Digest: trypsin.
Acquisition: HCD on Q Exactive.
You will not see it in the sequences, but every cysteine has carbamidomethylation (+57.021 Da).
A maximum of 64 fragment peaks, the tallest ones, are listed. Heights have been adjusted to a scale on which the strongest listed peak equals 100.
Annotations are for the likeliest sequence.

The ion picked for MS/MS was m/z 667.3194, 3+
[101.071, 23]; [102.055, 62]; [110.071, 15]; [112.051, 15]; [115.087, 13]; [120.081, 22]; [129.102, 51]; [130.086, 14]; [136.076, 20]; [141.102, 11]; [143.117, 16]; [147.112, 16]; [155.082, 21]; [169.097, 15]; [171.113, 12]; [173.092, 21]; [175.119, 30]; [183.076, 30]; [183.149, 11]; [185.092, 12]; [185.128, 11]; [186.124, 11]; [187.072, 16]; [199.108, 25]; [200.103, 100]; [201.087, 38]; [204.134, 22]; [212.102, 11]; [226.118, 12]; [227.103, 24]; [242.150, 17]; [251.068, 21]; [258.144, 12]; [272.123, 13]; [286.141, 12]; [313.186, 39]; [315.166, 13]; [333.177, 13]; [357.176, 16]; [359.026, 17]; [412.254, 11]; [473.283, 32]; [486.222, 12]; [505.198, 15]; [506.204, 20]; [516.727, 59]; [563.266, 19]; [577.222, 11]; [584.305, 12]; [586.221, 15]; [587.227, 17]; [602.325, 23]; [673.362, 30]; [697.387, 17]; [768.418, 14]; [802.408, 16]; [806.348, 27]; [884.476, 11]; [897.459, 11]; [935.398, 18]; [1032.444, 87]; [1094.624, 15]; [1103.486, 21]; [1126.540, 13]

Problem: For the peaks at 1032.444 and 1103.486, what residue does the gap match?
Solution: The separation is 71.042, consistent with alanine (A) at residue mass 71.037.

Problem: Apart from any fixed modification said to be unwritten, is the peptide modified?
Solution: Yes, record deamidation on N5.

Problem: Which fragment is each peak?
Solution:
y1 +K	147.112
y2 +G	204.134
y3 +E	333.177
y5 +TE	563.266
y7 +NE	806.348
y8 +E	935.398
y9 +P	1032.444
y9^2	516.727
y10 +A	1103.486
b2 +AQ	200.103
b3 +I	313.186
b4 +V	412.254
b6 +N[+0.9840]G	584.305
b7 +L	697.387
b8 +A	768.418
b9 +E	897.459
y1-18	129.102
y1-17	130.086
y2-18	186.124
y3-18	315.166
b2-17	183.076
int(GLA)	242.150
int(VN[+0.9840]G)	272.123
int(N[+0.9840]GL)	286.141
int(N[+0.9840]GLA)	357.176
imm(Q)	101.071
imm(E)	102.055

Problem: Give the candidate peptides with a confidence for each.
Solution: AQIVN[+0.9840]GLAEAPENETEEGK (probable)

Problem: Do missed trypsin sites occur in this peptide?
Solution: No.

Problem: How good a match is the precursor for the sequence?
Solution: Theoretical m/z = 667.3200, thus error = -0.9 ppm.